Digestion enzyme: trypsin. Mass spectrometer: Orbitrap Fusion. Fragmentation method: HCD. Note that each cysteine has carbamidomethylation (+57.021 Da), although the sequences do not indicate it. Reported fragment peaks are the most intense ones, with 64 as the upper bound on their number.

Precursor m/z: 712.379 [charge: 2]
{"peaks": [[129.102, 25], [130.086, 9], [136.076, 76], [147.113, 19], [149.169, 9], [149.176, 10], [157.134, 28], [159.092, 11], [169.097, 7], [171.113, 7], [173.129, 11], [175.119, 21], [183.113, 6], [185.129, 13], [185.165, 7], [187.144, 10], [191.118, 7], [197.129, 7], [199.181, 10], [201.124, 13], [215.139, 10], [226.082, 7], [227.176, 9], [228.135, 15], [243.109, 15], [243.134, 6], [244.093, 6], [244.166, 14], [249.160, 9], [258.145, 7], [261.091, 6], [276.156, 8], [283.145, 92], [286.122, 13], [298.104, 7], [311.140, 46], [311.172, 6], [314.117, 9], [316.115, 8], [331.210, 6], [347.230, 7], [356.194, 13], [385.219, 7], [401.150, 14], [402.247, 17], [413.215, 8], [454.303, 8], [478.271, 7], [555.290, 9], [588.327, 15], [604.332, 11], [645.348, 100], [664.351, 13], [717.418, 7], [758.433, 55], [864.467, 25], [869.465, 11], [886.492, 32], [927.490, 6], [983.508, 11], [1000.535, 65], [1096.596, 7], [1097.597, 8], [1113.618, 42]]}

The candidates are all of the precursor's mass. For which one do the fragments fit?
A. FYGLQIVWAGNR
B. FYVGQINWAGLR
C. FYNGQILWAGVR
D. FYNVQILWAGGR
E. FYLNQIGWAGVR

Choose E, FYLNQIGWAGVR.

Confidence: near certain
Peak assignments: 136.076 (imm(Y)) | 159.092 (imm(W)) | 171.113 (int(IG)) | 175.119 (y1+) | 228.135 (int(LN)) | 243.109 (int(NQ)) | 283.145 (a2+) | 311.140 (b2+) | 331.210 (y3+) | 356.194 (int(LNQ)) | 385.219 (y4-NH3+) | 402.247 (y4+) | 413.215 (int(NQIG)) | 588.327 (y5+) | 645.348 (y6+) | 758.433 (y7+) | 869.465 (y8-NH3+) | 886.492 (y8+) | 983.508 (y9-NH3+) | 1000.535 (y9+) | 1096.596 (y10-NH3+) | 1097.597 (y10-NH3+ M+1) | 1113.618 (y10+)